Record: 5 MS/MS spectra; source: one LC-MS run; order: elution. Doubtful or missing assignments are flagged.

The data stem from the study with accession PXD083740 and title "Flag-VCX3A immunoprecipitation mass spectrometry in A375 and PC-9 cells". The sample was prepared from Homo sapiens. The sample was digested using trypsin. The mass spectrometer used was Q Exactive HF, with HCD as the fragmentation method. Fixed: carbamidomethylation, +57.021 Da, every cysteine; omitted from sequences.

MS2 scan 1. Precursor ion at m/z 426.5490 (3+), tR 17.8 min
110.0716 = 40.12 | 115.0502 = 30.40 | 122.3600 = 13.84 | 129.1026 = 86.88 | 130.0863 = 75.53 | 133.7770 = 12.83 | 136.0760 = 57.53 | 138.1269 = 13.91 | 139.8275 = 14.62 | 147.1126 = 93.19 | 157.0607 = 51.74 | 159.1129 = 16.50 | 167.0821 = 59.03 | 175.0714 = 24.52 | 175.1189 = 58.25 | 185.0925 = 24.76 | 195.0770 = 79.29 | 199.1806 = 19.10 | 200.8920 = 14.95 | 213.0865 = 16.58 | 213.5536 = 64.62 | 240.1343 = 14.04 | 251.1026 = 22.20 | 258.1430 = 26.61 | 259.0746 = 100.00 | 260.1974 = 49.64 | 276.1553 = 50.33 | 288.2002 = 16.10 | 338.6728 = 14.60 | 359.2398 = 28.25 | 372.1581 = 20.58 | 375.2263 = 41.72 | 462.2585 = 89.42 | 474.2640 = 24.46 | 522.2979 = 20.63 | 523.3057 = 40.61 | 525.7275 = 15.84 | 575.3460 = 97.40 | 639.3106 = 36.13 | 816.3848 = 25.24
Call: no confident match

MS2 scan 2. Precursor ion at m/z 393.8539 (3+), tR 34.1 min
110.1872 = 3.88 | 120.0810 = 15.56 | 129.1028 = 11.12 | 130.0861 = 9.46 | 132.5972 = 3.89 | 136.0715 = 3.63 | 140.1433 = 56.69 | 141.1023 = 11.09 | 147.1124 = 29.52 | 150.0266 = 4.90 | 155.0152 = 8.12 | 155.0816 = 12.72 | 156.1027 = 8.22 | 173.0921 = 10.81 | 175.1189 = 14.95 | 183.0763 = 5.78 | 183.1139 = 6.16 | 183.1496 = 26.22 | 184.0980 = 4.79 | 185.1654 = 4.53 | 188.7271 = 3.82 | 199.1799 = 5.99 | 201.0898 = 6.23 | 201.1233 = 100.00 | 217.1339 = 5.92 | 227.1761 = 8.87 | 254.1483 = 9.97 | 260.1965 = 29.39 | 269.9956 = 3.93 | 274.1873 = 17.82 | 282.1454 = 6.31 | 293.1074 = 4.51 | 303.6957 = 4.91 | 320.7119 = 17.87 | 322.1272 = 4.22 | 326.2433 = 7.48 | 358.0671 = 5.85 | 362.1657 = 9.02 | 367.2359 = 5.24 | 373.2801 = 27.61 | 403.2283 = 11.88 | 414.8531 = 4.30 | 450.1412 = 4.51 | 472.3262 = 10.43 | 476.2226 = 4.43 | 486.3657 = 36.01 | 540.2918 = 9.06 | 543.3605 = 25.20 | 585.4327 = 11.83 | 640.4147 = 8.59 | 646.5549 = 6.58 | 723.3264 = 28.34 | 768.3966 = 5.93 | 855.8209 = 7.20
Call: no reliable match

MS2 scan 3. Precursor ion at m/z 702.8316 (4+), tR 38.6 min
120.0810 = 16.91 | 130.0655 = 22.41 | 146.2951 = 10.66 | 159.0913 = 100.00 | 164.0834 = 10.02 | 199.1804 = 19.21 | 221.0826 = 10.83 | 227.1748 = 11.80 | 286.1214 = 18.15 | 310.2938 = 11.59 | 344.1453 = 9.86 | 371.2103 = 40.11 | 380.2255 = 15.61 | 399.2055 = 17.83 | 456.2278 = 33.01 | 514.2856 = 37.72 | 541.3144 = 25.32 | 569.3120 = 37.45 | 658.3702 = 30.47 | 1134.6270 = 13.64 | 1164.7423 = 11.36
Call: no peptide assigned

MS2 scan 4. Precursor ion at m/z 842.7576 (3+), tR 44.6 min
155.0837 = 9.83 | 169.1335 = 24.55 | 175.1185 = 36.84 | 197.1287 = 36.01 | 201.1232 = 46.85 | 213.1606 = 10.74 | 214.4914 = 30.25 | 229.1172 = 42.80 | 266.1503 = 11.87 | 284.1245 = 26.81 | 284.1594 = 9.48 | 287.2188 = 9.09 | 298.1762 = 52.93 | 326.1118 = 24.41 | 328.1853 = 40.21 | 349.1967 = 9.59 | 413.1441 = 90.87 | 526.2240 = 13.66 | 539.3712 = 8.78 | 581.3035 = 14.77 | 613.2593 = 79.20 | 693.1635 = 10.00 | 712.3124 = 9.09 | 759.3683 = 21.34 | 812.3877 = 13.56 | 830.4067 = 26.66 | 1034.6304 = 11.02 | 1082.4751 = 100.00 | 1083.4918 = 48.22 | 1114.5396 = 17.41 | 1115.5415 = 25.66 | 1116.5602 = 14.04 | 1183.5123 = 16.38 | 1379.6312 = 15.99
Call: unknown

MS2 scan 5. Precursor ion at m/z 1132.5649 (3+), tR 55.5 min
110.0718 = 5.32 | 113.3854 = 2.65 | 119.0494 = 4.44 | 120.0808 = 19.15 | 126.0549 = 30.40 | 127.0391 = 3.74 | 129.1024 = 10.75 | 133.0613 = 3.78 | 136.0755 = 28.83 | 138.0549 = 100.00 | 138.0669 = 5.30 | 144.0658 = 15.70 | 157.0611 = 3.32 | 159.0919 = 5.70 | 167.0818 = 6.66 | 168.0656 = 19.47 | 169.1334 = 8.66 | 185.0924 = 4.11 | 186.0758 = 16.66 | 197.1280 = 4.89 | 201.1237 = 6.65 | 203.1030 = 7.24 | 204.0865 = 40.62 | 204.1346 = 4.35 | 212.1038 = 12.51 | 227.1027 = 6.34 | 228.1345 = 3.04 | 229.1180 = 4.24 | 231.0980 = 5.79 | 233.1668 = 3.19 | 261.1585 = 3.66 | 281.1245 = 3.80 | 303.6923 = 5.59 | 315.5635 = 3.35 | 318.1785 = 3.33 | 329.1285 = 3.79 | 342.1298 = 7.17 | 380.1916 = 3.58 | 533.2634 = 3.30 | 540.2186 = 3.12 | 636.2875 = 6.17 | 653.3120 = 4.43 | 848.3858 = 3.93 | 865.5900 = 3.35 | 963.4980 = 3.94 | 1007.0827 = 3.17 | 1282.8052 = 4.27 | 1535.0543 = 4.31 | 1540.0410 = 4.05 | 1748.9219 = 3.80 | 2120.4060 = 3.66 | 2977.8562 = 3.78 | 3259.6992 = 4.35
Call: no confident match